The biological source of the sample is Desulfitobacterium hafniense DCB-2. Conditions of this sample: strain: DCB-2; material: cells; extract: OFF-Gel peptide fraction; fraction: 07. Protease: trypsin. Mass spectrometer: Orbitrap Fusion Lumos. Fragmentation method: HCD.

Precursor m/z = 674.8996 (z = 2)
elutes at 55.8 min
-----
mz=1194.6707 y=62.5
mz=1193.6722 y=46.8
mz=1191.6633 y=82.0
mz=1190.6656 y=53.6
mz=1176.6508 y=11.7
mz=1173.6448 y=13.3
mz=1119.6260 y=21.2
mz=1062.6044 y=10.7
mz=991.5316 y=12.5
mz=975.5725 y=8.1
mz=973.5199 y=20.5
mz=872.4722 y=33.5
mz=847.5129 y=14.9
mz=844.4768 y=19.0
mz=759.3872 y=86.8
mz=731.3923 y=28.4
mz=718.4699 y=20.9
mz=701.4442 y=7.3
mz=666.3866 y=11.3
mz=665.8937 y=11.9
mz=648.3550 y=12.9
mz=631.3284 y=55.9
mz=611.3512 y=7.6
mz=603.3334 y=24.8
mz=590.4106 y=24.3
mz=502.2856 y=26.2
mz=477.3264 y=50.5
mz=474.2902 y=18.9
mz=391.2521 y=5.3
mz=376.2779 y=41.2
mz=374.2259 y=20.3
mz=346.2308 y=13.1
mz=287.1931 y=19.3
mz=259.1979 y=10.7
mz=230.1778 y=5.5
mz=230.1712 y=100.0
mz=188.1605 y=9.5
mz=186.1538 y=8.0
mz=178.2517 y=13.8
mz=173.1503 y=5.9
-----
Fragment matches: y1 at 376.2779, y2 at 477.3264, y3 at 590.4106, y4 at 718.4699, y5 at 847.5129, y6 at 975.5725, y7 at 1062.6044, b1 at 287.1931, b2 at 374.2259, b3 at 502.2856, b4 at 631.3284, b5 at 759.3872, b6 at 872.4722, b7 at 973.5199, y4-NH3 at 701.4442, a1 at 259.1979, a2 at 346.2308, a3 at 474.2902, a4 at 603.3334, a5 at 731.3923, a6 at 844.4768, parent-H2O²⁺ at 665.8937, parent-NH3²⁺ at 666.3866, intact tag at 230.1712
Possible peptides:
  (+229.16)-GSQEQITK(+229.16) (0.99)
Modified residues: a TMT 6/10/11-plex tag on the N-terminus and a TMT 6/10/11-plex tag on K8 | Elemental formula: C52[13C]8H103N13[15N]2O19 | Precursor error: +6.1 ppm | Matched intensity: 65% | Cleavages seen: 7 of 7 | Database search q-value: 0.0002 | Source protein: Uncharacterized protein (Dhaf_3547, B8FQA4) | Location: 129-136 | Species: Desulfitobacterium hafniense